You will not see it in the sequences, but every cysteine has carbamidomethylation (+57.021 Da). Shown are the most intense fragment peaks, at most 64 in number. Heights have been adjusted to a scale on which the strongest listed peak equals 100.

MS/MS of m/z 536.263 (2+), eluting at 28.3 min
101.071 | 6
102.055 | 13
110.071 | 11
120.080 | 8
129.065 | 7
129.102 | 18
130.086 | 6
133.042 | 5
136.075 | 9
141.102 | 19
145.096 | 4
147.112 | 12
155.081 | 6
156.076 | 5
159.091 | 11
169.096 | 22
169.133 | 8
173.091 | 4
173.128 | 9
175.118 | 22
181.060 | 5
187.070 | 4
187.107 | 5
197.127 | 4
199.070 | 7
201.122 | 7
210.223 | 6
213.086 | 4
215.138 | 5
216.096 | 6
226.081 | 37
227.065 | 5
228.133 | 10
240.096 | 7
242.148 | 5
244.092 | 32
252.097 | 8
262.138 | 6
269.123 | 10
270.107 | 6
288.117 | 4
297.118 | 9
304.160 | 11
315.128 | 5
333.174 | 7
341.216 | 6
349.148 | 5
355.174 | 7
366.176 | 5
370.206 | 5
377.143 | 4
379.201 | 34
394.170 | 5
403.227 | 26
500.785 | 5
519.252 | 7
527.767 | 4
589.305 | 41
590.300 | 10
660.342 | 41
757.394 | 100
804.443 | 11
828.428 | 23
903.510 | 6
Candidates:
- ENAPAWVER (secure, 99%)
Explained intensity: 61%
Cleavages seen: 7 of 8
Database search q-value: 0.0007
Protein match: Reticulocalbin-3 (LOC116294963, A0A6P8HSW0)
Position in protein: 223-231
Measured neutral mass: 1070.511 Da
Order taken from the database: E1-N2
Identified fragments: 175.118 (y1), 304.160 (y2), 403.227 (y3), 589.305 (y4), 660.342 (y5), 757.394 (y6), 379.201 (y6²⁺), 828.428 (y7), 244.092 (b2), 315.128 (b3), 226.081 (b2-H2O), 227.065 (b2-NH3), 297.118 (b3-H2O), 394.170 (b4-H2O), 102.055 (a1), 216.096 (a2), 141.102 (int(AP-CO)), 169.096 (int(AP)), 355.174 (int(PAW)), 159.091 (imm. W)

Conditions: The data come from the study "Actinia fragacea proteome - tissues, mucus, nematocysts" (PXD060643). Taxon: Actinia fragacea. Sample conditions: extract: SDT buffer protein extract, trypsin digest. Proteins were proteolysed with trypsin. Instrument: Q Exactive HF, HCD.